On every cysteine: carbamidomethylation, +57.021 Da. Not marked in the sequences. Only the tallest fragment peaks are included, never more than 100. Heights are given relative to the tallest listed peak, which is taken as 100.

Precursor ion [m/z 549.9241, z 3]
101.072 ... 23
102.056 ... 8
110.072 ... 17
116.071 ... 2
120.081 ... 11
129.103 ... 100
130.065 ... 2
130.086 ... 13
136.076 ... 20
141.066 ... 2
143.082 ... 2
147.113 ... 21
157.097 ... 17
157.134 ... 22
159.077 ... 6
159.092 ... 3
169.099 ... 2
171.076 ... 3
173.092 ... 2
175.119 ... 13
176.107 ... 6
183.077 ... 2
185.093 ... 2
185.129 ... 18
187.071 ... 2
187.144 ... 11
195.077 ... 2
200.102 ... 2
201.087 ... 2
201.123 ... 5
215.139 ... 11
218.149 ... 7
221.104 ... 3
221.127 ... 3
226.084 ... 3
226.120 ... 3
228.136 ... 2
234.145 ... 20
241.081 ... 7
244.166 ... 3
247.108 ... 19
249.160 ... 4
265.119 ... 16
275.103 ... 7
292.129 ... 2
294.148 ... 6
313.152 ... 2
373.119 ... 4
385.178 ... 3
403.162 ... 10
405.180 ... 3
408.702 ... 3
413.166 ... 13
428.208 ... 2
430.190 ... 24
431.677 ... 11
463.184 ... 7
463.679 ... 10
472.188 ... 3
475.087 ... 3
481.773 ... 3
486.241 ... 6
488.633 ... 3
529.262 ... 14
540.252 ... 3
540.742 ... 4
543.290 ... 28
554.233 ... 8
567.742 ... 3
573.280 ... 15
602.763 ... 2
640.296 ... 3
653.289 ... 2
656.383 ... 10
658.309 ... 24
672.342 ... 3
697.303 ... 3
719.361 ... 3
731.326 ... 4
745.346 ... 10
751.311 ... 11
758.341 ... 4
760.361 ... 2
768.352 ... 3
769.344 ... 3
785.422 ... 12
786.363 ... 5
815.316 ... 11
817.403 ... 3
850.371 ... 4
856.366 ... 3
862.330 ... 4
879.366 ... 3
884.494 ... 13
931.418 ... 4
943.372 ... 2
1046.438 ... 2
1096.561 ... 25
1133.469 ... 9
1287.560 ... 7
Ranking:
1. LAASTASDDGSVSSHSR - probable
Chemical formula: C64H106N22O29 | Intensity explained: 15% | Backbone bonds with an ion: 11 of 16 | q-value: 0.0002 | Source protein: BEACH domain-containing protein (Tb08.26N11.550, Q581X6) | Neutral mass: 1646.750 Da | Residues whose order the peaks leave open: L1-A2, A3-S4, G10-S11, S14-S16
Peaks accounted for:
175.119 y1
486.241 y4
573.280 y5
672.342 y6
408.702 y8^2
931.418 y9
1046.438 y10
1133.469 y11
602.763 y12^2
653.289 y13^2
185.129 b2
1287.560 y13-H2O
157.134 a2
110.072 immonium H

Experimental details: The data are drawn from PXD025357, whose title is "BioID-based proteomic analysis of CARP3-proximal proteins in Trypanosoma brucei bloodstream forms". Derived from Trypanosoma brucei. Experimental condition: material: cells; time: bloodstream form. The proteins were cleaved with trypsin. The instrument used was Q Exactive. Where isotope peaks gave a fragment's charge, it was converted to its singly charged m/z.